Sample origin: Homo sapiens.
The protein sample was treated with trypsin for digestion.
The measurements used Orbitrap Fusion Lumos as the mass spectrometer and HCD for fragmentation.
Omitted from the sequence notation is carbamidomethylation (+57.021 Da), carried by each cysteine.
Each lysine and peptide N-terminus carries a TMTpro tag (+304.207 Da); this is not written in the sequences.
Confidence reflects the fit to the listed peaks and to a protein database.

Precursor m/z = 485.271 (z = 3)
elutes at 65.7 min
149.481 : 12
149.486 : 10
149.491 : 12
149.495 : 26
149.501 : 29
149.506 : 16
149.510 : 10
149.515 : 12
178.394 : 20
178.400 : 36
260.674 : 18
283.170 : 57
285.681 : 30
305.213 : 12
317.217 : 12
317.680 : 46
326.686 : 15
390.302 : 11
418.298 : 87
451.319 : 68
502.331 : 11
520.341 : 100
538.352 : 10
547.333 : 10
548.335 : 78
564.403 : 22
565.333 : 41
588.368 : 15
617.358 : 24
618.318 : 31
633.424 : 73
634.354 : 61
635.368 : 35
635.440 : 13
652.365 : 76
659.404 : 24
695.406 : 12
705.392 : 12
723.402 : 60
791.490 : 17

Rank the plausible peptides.
  LM[Oxidation]SAIS[Phospho]K (99%)

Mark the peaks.
y2-H3PO4++ 260.674, whole tag 305.213, y3-H3PO4++ 317.217, a1 390.302, b1 418.298, y1 451.319, y2-H3PO4 520.341, b2 565.333, b3-CH4SO 588.368, y2 618.318, y3-H3PO4 633.424, b3-H2O 634.354, b3 652.365, b4-CH4SO 659.404, a4 695.406, b4-H2O 705.392, b4 723.402, y5-H3PO4 791.490

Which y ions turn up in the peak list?
y1 and y2.